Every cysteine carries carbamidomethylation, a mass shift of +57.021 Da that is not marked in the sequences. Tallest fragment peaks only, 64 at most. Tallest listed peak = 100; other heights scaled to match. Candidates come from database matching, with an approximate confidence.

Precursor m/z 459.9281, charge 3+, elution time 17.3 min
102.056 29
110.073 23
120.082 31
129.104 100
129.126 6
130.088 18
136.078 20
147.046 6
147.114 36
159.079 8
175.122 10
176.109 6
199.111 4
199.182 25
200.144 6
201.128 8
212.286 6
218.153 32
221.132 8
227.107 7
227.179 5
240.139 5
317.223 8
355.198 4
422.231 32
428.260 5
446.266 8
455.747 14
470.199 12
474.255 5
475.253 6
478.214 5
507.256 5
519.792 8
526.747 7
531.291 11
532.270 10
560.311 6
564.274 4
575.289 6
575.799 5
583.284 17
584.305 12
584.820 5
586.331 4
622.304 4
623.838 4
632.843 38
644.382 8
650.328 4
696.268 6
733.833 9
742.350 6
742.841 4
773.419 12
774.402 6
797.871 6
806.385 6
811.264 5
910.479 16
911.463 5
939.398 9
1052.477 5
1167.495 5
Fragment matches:
mz,ion
175.122,y1 +R
531.291,y4 +ENL
644.382,y5 +I
773.419,y6 +E
910.479,y7 +H
455.747,y7^2
519.792,y8^2 +K
584.305,y9^2 +E
632.843,y10^2 +P
422.231,y10^3
575.799,y9-NH3^2
623.838,y10-H2O^2
355.198,int(PEK)
102.056,imm. E
110.073,imm. H
Candidate: LPEKHEIENLR
Confidence: near certain, 99%
Chemical formula: C60H100N18O19 | Intensity explained: 30% | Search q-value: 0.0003 | From protein: Inverted formin-2 (INF2, Q27J81) | Position in protein: 679-689 | Cleavage: one end was not made by the enzyme

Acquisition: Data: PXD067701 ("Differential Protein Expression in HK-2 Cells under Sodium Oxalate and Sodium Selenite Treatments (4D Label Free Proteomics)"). This one is from Homo sapiens. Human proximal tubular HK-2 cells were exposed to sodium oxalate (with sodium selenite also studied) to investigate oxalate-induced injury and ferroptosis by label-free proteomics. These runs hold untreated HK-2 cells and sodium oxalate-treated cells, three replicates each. Experimental condition: strain: HK-2; material: cells; treatment: sodium oxalate. Cleavage enzyme: trypsin. Instrument used: Q Exactive. Fragmentation used: HCD.